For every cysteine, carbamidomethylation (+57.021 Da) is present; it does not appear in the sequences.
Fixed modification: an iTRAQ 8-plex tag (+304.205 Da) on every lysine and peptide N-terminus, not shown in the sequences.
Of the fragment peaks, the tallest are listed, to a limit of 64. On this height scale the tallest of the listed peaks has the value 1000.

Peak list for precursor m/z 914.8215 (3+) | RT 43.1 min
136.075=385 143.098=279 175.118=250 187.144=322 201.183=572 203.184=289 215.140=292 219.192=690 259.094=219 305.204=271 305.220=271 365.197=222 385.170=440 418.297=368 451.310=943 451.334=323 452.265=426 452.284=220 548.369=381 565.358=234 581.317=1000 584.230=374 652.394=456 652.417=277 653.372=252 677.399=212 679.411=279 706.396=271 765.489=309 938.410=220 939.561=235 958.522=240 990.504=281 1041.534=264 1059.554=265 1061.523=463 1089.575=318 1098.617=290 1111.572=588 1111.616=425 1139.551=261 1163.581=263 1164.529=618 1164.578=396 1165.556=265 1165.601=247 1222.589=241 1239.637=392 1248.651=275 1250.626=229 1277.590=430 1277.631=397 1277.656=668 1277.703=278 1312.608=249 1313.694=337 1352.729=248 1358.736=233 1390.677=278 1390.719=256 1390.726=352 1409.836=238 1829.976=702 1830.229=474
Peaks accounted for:
ion	m/z
y1 +K	451.310
y2 +N	565.358
y3 +S	652.394
y4 +I	765.489
y8	1111.572
y9 +Q	1239.637
y10 +L	1352.729
b1 +F	452.284
b2 +E	581.317
b7	1164.529
b8 +L	1277.631
b9 +I	1390.719
int(PNQED)	584.230
Best hit: FEPNQEDLILQGDSSISNK
P(correct): 99%
PTMs: only the fixed ones
Elemental formula: C105[13C]14H192N30[15N]2O41
Error: +3.4 ppm
Intensity explained: 27%
Residues the ladder does not order: P3-D7, G12-S15

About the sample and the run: Biological source: Arachis hypogaea. Conditions of this sample: run type: fraction series; material: shell; extract: high-pH reversed-phase peptide fraction; itraq channels: mixed treatment conditions. The protein sample was treated with trypsin for digestion. Mass spectrometer: TripleTOF 5600.